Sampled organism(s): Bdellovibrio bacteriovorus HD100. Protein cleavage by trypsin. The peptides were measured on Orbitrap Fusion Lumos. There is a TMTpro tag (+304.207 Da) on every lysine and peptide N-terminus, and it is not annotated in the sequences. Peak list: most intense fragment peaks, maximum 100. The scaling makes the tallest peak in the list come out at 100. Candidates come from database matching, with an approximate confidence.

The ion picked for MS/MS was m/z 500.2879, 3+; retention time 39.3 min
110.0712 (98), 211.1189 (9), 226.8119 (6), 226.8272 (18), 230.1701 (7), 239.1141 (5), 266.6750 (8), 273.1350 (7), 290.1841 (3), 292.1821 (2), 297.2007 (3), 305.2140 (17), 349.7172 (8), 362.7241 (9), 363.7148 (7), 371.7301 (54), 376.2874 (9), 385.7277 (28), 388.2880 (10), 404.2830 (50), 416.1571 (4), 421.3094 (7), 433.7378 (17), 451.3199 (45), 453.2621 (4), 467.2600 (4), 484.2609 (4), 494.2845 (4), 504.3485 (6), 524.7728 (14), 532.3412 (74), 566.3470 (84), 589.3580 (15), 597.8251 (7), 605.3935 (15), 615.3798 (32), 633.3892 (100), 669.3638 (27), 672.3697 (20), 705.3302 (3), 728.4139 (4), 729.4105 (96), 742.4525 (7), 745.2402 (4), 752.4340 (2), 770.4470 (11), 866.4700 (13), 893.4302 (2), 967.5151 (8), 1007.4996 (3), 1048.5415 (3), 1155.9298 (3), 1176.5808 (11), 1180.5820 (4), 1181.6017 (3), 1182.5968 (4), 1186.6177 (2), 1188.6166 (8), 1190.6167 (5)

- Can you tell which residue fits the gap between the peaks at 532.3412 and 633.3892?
  Observed difference: 101.0480. Matching residue: threonine (T). Residue mass: 101.0477.

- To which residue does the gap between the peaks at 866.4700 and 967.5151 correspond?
  The gap amounts to 101.0451; the matching residue is threonine (T) at residue mass 101.0477.

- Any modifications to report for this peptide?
  The answer is no.

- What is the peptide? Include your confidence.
  #1 VQTHYDK, very strong

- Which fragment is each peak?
  imm. H 110.07
int(TH-CO) 211.12
int(TH) 239.11
cleaved tag 305.21
a1 376.29
b4^2 385.73
b1 404.28
int(HYD) 416.16
y4^2 433.74
y1 451.32
b5^2 467.26
y5^2 484.26
p-H2O^3 494.28
a2 504.35
b6^2 524.77
b2 532.34
y2 566.35
a3 605.39
b3-H2O 615.38
b3 633.39
y3 729.41
a4 742.45
b4-H2O 752.43
b4 770.45
y4 866.47
y5 967.52
b6 1048.54

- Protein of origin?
  Large ribosomal subunit protein uL24 (rplX, Q6MPB7), residues 42 to 48.

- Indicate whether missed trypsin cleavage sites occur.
  There are none.